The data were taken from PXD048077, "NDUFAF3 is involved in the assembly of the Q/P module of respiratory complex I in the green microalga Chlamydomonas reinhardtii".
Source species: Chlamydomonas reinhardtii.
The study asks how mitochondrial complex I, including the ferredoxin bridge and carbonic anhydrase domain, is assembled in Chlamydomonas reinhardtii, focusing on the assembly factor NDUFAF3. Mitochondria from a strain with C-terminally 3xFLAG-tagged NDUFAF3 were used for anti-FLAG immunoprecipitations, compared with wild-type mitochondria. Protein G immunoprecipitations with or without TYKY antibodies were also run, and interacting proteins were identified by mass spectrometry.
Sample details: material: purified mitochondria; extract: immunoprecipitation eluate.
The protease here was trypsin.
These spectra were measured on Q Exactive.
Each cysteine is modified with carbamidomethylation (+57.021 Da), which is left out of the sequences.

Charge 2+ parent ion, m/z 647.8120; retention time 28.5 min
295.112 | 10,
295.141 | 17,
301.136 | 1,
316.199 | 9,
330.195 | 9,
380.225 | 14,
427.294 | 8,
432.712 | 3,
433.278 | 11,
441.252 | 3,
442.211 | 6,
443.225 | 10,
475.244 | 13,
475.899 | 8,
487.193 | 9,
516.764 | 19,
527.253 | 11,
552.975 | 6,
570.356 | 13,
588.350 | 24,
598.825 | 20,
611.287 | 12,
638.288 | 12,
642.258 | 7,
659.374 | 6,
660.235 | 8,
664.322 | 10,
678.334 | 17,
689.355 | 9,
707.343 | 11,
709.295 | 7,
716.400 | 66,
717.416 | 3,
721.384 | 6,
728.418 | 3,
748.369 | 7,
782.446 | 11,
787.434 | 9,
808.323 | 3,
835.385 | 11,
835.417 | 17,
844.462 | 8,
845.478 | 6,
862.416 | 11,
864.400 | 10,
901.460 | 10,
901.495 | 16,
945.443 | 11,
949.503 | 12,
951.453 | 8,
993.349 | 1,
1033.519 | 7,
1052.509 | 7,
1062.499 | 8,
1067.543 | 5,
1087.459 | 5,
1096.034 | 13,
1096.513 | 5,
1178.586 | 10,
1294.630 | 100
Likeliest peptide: FDMGGAGATLGAAR (prob. 99%)
PTMs: none
Theoretical neutral mass: 1293.6136 Da
Mass error: -3.2 ppm
Bonds covered: 8 of 13
Protein: Cytosol aminopeptidase domain-containing protein (CHLRE_01g007700v5, A0A2K3E592)
Protein's organism: Chlamydomonas reinhardtii
Precursor neutral mass: 1293.609 Da
Order not shown by the fragments: F1-D2, L10-R14
Matched peaks: y6 588.350; y7 659.374; y7++ 330.195; y8 716.400; y9 787.434; y10 844.462; y11 901.495; y12++ 516.764; b9 808.323